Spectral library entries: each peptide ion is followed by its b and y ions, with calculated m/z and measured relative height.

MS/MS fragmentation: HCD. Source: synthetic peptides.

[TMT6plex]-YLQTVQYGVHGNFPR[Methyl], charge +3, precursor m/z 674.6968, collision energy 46
189.135 300 <y1>
217.132 20 <y3++>
286.187 190 <y2>
371.193 130 <y6++>
393.234 1000 <b1>
433.256 80 <y3>
506.318 850 <b2>
547.299 100 <y4>
604.320 530 <y5>
634.376 1000 <b3>
735.424 530 <b4>
741.379 150 <y6>
834.492 150 <b5>
840.448 30 <y7>
897.469 80 <y8>
962.551 100 <b6>
1060.532 40 <y9>
1182.636 20 <b8>

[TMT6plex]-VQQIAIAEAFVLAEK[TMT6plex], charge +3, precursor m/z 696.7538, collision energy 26
376.276 423 <y1>
394.758 19 <y5++>
505.318 769 <y2>
576.355 1000 <y3>
689.440 673 <y4>
698.440 38 <b4>
769.477 135 <b5>
788.508 231 <y5>
882.561 192 <b6>
935.576 115 <y6>
953.598 38 <b7>
1082.641 58 <b8>
1153.678 115 <b9>
1300.746 38 <b10>

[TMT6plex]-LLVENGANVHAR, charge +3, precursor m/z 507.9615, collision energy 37
175.119 240 <y1>
192.111 140 <y3++>
241.645 50 <y4++>
246.156 240 <y2>
298.667 60 <y5++>
334.185 30 <y6++>
343.254 360 <b1>
362.696 30 <y7++>
383.215 480 <y3>
456.338 1000 <b2>
482.283 270 <y4>
555.407 900 <b3>
596.326 580 <y5>
667.363 170 <y6>
684.449 570 <b4>
724.385 250 <y7>
798.492 80 <b5>
838.428 190 <y8>
855.514 190 <b6>
926.551 60 <b7>
967.470 60 <y9>
1040.594 70 <b8>

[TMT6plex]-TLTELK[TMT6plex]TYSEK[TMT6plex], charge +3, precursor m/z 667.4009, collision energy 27
331.218 370 <b1>
376.276 660 <y1>
444.302 190 <b2>
505.318 80 <y2>
545.350 100 <b3>
572.871 830 <b6++>
592.350 410 <y3>
607.363 290 <y6++>
623.395 520 <b7++>
663.905 1000 <y7++>
674.392 370 <b4>
704.926 640 <b8++>
728.427 190 <y8++>
748.442 90 <b9++>
755.414 230 <y4>
778.950 420 <y9++>
787.476 90 <b5>
812.964 380 <b10++>
835.492 450 <y10++>
856.461 240 <y5>

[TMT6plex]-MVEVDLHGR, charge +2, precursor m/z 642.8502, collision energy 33
175.119 210 <y1>
232.140 80 <y2>
361.211 270 <b1>
369.199 80 <y3>
460.279 130 <b2>
482.283 1000 <y4>
527.284 110 <b7++>
555.794 40 <b8++>
589.322 170 <b3>
597.310 30 <y5>
688.390 80 <b4>
696.379 120 <y6>
803.417 940 <b5>
825.421 120 <y7>
916.501 220 <b6>
924.490 220 <y8>
1053.560 30 <b7>
1110.582 80 <b8>

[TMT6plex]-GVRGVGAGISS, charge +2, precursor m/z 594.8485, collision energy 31
106.050 40 <y1>
193.082 450 <y2>
287.192 20 <b1>
306.166 20 <y3>
349.729 60 <b5++>
363.187 10 <y4>
378.240 50 <b6++>
386.260 20 <b2>
413.758 60 <b7++>
442.269 250 <b8++>
491.246 20 <y6>
498.811 960 <b9++>
542.327 1000 <b10++>
698.451 10 <b5>
883.531 50 <b8>
996.615 80 <b9>

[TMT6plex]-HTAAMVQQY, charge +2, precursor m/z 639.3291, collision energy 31
182.081 100 <y1>
305.679 310 <b4++>
310.140 100 <y2>
367.229 80 <b1>
371.199 250 <b5++>
420.734 110 <b6++>
438.198 20 <y3>
468.277 70 <b2>
484.763 100 <b7++>
539.314 150 <b3>
548.792 50 <b8++>
610.351 600 <b4>
741.392 1000 <b5>
840.460 640 <b6>
968.518 370 <b7>
1096.577 20 <b8>

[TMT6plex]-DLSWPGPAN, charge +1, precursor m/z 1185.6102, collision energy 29
301.151 140 <y3>
345.197 180 <b1>
358.172 70 <y4>
455.225 830 <y5>
458.281 220 <b2>
545.313 750 <b3>
641.304 160 <y6>
731.393 1000 <b4>
828.445 50 <b5>
885.467 160 <b6>
982.520 10 <b7>
1053.557 100 <b8>

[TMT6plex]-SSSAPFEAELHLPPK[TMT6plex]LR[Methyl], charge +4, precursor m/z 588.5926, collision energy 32
189.135 80 <y1>
368.580 190 <y7+++>
378.768 20 <y4++>
406.275 110 <y8+++>
427.295 680 <y5++>
449.289 30 <y9+++>
472.968 170 <y10+++>
483.837 440 <y6++>
491.266 110 <b3>
515.982 80 <y11+++>
552.366 650 <y7++>
562.303 1000 <b4>
597.356 300 <y13+++>
608.908 330 <y8++>
659.356 20 <b5>
673.430 230 <y9++>
679.056 10 <y16+++>
693.349 180 <b11++>
708.948 290 <y10++>
749.891 80 <b12++>
756.529 10 <y4>
773.469 200 <y11++>
806.425 150 <b6>
847.004 110 <y12++>
853.582 280 <y5>
895.530 60 <y13++>
935.467 120 <b7>
966.666 40 <y6>
1006.504 40 <b8>
1135.547 100 <b9>
1248.631 50 <b10>

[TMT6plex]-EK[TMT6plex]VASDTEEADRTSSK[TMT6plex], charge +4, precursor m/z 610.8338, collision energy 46
358.739 320 <b2++>
359.213 360 <b1>
376.276 280 <y1>
404.248 440 <y5++>
408.273 310 <b3++>
443.792 260 <b4++>
461.761 30 <y6++>
463.308 380 <y2>
487.308 210 <b5++>
497.280 190 <y7++>
544.821 1000 <b6++>
550.340 510 <y3>
561.801 120 <y8++>
595.345 240 <b7++>
626.323 40 <y9++>
651.387 640 <y4>
659.866 310 <b8++>
676.846 190 <y10++>
716.471 50 <b2>
724.388 180 <b9++>
759.906 40 <b10++>
777.876 50 <y12++>
807.489 60 <y5>
813.394 70 <y13++>
815.539 50 <b3>
817.420 90 <b11++>
862.929 40 <y14++>
1088.635 60 <b6>
1352.686 40 <y10>

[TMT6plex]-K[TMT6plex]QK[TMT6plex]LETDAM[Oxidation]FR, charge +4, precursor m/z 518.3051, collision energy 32
175.119 210 <y1>
294.218 80 <b1++>
322.187 40 <y2>
358.247 160 <b2++>
395.948 110 <b4+++>
438.962 380 <b5+++>
472.645 70 <b6+++>
510.987 1000 <b7+++>
534.666 370 <b8+++>
540.260 170 <y4>
583.678 230 <b9+++>
632.700 200 <b10+++>
655.287 40 <y5>
657.939 30 <b5++>
678.363 20 <y9++>
742.392 40 <y10++>
756.334 50 <y6>
765.977 60 <b7++>
801.495 60 <b8++>
885.377 40 <y7>
998.461 20 <y8>

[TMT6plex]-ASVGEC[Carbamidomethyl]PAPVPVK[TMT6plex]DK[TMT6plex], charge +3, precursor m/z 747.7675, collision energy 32
301.207 100 <b1>
376.276 390 <y1>
388.239 80 <b2>
424.784 50 <y3++>
487.308 170 <b3>
491.303 70 <y2>
522.845 1000 <y5++>
544.329 70 <b4>
620.905 570 <y7++>
673.372 360 <b5>
704.950 230 <y9++>
784.965 110 <y10++>
833.402 600 <b6>
848.561 100 <y3>
876.000 60 <b13++>
877.997 130 <y12++>
927.532 50 <y13++>
930.455 30 <b7>
933.513 250 <b14++>
947.629 50 <y4>
971.048 100 <y14++>
1001.492 530 <b8>
1044.682 820 <y5>
1143.750 40 <y6>
1197.614 210 <b10>
1240.803 320 <y7>
1408.893 50 <y9>

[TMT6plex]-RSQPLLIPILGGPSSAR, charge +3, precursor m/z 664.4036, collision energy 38
175.119 60 <y1>
246.156 10 <y2>
259.140 10 <y5++>
301.185 40 <b3++>
333.188 10 <y3>
349.711 90 <b4++>
386.271 10 <b1>
406.253 640 <b5++>
462.795 1000 <b6++>
477.772 90 <y10++>
517.273 50 <y5>
519.337 390 <b7++>
567.863 110 <b8++>
574.294 70 <y6>
601.362 20 <b3>
624.406 60 <b9++>
631.316 320 <y7>
680.948 10 <b10++>
744.400 310 <y8>
811.499 70 <b5>
857.484 80 <y9>
924.583 170 <b6>
954.537 450 <y10>
1037.667 80 <b7>
1067.621 30 <y11>
1180.705 10 <y12>

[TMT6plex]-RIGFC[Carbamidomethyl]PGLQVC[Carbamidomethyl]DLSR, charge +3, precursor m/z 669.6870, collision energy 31
175.119 240 <y1>
193.639 30 <b1++>
262.151 50 <y2>
278.692 20 <b3++>
352.226 30 <b4++>
375.184 30 <y6++>
375.235 600 <y3>
386.271 20 <b1>
432.242 310 <b5++>
480.768 80 <b6++>
490.262 60 <y4>
495.755 20 <y8++>
509.279 320 <b7++>
565.821 350 <b8++>
572.793 310 <y10++>
629.850 540 <b9++>
650.293 320 <y5>
652.808 40 <y11++>
679.384 300 <b10++>
749.361 400 <y6>
759.400 60 <b11++>
816.913 1000 <b12++>
863.476 90 <b5>
873.455 130 <b13++>
877.420 410 <y7>
916.971 130 <b14++>
990.504 140 <y8>
1017.550 80 <b7>
1047.525 150 <y9>
1130.634 100 <b8>
1144.578 380 <y10>
1258.693 40 <b9>